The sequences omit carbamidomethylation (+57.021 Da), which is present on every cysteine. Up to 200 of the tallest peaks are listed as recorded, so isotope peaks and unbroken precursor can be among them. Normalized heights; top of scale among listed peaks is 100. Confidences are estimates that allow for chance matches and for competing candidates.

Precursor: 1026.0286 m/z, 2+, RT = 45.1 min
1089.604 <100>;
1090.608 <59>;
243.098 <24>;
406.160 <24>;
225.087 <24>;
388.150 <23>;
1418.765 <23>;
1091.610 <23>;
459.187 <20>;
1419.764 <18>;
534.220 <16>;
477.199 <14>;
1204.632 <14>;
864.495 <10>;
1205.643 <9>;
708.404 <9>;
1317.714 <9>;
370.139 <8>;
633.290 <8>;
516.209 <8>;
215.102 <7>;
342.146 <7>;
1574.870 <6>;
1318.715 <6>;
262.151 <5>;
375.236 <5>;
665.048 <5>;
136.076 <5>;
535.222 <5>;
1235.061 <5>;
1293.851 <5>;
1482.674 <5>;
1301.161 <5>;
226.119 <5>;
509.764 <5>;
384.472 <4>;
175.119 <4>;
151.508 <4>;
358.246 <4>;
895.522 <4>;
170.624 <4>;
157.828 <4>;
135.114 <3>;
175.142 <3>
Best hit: [+26.0157]-ESYAGVTLDPQGVYGIISR, fairly confident, 85%
Calculated mass: 2050.0371 Da | Intensity explained: 86% | Backbone bonds with an ion: 13 of 18
Fragment assignments:
175.119 y1 +R
262.151 y2 +S
375.236 y3 +I
708.404 y6 +YGI
864.495 y8 +GV
1089.604 y10 +PQ
1204.632 y11 +D
1317.714 y12 +L
1418.765 y13 +T
243.098 b2 +[+26.0157]-ES
406.160 b3 +Y
477.199 b4 +A
534.220 b5 +G
633.290 b6 +V
225.087 b2-18
388.150 b3-18
459.187 b4-18
516.209 b5-18
215.102 a2
226.119 internal-PQ
136.076 imm Y
535.222 b5 13C
1090.608 y10 13C
1091.610 y10 13C2
1205.643 y11 13C
1318.715 y12 13C
1419.764 y13 13C

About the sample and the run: Enzymatic digestion was performed using trypsin. Recorded on Q Exactive.